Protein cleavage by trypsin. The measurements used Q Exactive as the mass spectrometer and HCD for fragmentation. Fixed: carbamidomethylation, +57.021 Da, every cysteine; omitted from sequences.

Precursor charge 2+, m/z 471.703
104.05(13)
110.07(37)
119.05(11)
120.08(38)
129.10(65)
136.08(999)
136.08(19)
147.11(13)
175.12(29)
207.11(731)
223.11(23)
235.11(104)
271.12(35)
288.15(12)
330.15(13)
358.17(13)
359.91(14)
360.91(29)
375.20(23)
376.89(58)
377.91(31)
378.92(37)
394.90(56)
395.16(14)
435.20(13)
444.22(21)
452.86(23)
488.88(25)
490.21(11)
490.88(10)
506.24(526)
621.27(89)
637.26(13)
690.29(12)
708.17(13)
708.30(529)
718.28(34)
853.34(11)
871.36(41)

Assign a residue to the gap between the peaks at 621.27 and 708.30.
A gap of 87.03 fits serine (S), residue mass 87.03.

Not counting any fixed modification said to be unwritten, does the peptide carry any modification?
No, there is none to report.

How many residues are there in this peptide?
A total of 8 residues.

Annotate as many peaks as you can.
y3 +REA (375.20) | y4 +M (506.24) | y5 +D (621.27) | y6 +S (708.30) | y7 +Y (871.36) | b2 +AY (235.11) | y3-17 (358.17) | y6-18 (690.29) | a2 (207.11) | internal MR (288.15) | internal SDMR (490.21) | M immonium (104.05) | Y immonium (136.08)

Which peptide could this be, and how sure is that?
AYSDMREA
Chance of being right: 99%

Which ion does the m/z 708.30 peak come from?
The m/z 708.30 peak is y6, meaning the last 6 residues (SDMREA), charge 1+.

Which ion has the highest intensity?
The annotation at m/z 136.08 is Y immonium, which stands for the immonium ion of tyrosine.

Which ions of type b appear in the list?
b2.